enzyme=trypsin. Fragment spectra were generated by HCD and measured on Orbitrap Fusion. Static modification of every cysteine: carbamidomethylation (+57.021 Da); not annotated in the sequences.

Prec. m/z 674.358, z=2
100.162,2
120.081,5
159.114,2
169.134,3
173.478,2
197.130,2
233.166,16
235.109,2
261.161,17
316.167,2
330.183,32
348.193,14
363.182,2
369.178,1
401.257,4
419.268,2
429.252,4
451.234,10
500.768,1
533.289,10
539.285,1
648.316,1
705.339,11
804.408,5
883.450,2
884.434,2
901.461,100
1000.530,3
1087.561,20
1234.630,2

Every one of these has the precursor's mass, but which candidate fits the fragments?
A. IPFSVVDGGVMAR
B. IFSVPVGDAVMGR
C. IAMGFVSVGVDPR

Candidate B.

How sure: firm
Marked peaks: 901.46 is y9, 330.18 is b3-18, 1087.56 is y11, 261.16 is b2, 233.17 is a2, 348.19 is b3, 705.34 is y7, 451.23 is y9(2+), 533.29 is y5, 804.41 is y8, 120.08 is F immonium, 429.25 is b4-18, 169.13 is internal VP-28, 1000.53 is y10, 884.43 is y9-17, 883.45 is y9-18, 197.13 is internal VP, 235.11 is internal FS, 1234.63 is y12, 363.18 is y3, 648.32 is y6, 539.29 is internal PVGDAV, 369.18 is internal PVGD, 500.77 is y10(2+)